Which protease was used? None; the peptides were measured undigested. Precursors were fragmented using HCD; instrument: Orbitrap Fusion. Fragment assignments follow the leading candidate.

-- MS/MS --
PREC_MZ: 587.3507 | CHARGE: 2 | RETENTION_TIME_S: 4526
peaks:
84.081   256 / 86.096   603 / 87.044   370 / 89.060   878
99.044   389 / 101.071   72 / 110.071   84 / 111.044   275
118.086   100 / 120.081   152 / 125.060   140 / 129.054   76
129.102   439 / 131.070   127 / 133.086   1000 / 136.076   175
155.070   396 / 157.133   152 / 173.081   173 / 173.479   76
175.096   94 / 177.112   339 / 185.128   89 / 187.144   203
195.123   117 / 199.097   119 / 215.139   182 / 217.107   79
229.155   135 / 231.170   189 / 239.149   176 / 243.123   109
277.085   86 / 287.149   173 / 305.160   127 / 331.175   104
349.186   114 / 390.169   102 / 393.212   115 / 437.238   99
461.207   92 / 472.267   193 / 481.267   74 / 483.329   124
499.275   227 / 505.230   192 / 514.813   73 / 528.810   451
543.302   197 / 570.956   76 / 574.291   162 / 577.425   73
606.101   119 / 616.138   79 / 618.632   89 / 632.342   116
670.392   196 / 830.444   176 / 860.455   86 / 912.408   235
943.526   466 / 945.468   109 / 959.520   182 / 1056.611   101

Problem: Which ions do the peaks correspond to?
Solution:
imm. L/I 86.10
b8 943.53
b9++ 528.81
imm. K-NH3 84.08
b8++ 472.27
y2 231.17
b7 830.44
b5 574.29
a2 157.13
internal IKQL 483.33
internal LM[Oxidation]E 390.17
b9 1056.61
y1 118.09
b4 461.21
b2 185.13
imm. Q 101.07

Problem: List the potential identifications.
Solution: ALM[Oxidation]EIKQLLV
Conf.: firm

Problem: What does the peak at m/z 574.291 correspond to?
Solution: Peak m/z 574.291 -> b5: the first 5 residues (ALMEI), charge 1+.

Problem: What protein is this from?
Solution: Cytochrome P450 7B1 (CYP7B1, O75881), residues 455 to 464.

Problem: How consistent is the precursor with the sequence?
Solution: From the calculated m/z, 587.3492, an error of +2.5 ppm follows.

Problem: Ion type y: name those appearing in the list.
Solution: y1 and y2.